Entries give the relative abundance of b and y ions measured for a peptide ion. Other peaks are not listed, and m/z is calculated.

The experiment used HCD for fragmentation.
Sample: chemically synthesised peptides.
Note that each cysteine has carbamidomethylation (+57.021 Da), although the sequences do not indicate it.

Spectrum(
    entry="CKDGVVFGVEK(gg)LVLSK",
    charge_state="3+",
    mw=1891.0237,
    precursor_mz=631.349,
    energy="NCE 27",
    msms=[(147.113, 35, "y1"), (234.145, 77, "y2"), (330.163, 13, "b6^2"), (347.229, 59, "y3"), (432.208, 15, "b8^2"), (446.297, 36, "y4"), (465.785, 29, "y7^2"), (481.742, 19, "b9^2"), (515.319, 39, "y8^2"), (543.830, 38, "y9^2"), (559.381, 44, "y5"), (560.250, 42, "b5"), (617.364, 51, "y10^2"), (659.318, 84, "b6"), (667.332, 18, "b11^2"), (723.874, 35, "b12^2"), (801.519, 48, "y6"), (806.387, 32, "b7"), (829.950, 36, "b14^2"), (863.408, 69, "b8"), (930.562, 100, "y7"), (962.476, 30, "b9"), (1086.652, 53, "y9"), (1091.519, 15, "b10"), (1233.720, 26, "y10")]
)

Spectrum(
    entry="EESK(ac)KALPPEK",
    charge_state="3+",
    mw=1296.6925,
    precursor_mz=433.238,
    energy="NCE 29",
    msms=[(147.113, 16, "y1"), (235.634, 20, "y4^2"), (276.155, 5, "y2"), (373.208, 36, "y3"), (470.261, 100, "y4"), (476.795, 4, "y8^2"), (520.311, 12, "y9^2"), (583.345, 4, "y5"), (584.832, 3, "y10^2"), (654.382, 4, "y6"), (715.362, 3, "b6"), (782.477, 5, "y7")]
)

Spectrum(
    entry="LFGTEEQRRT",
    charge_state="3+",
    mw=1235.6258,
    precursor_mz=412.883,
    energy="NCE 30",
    msms=[(120.066, 3, "y1"), (261.160, 3, "b2"), (276.167, 2, "y2"), (280.667, 6, "y4^2"), (345.188, 4, "y5^2"), (409.709, 1, "y6^2"), (460.233, 4, "y7^2"), (488.744, 100, "y8^2"), (562.278, 82, "y9^2")]
)

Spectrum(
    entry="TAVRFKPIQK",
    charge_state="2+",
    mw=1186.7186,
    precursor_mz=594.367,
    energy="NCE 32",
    msms=[(147.113, 57, "y1"), (173.092, 25, "b2"), (275.171, 51, "y2"), (400.742, 17, "b7^2"), (428.262, 16, "b4"), (457.285, 12, "b8^2"), (485.308, 56, "y4"), (508.324, 5, "y8^2"), (521.314, 27, "b9^2"), (543.843, 4, "y9^2"), (575.330, 14, "b5"), (703.425, 96, "b6"), (913.562, 100, "b8"), (1015.641, 4, "y8"), (1041.620, 27, "b9")]
)

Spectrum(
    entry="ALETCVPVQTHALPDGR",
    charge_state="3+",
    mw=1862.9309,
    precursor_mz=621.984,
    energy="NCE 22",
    msms=[(185.128, 31, "b2"), (232.140, 10, "y2"), (314.171, 12, "b3"), (415.219, 7, "b4"), (444.220, 5, "y4"), (497.757, 2, "y9^2"), (547.291, 1, "y10^2"), (557.304, 1, "y5"), (575.249, 4, "b5"), (595.817, 100, "y11^2"), (628.341, 2, "y6"), (645.352, 28, "y12^2"), (674.318, 6, "b6"), (725.367, 30, "y13^2"), (765.400, 1, "y7"), (775.891, 51, "y14^2"), (840.412, 34, "y15^2"), (866.448, 2, "y8"), (1190.628, 3, "y11")]
)

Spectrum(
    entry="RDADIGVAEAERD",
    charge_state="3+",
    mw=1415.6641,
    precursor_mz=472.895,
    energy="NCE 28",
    msms=[(134.045, 5, "y1"), (286.145, 3, "b5^2"), (290.146, 6, "y2"), (310.138, 1, "y5^2"), (314.656, 7, "b6^2"), (345.656, 6, "y6^2"), (364.190, 6, "b7^2"), (395.190, 1, "y7^2"), (399.709, 3, "b8^2"), (419.188, 12, "y3"), (458.199, 27, "b4"), (464.230, 2, "b9^2"), (490.226, 50, "y4"), (571.283, 7, "b5"), (619.268, 48, "y5"), (628.305, 100, "b6"), (642.321, 2, "b12^2"), (690.305, 66, "y6"), (727.373, 39, "b7"), (789.374, 4, "y7"), (798.410, 10, "b8"), (846.395, 4, "y8"), (927.453, 2, "b9")]
)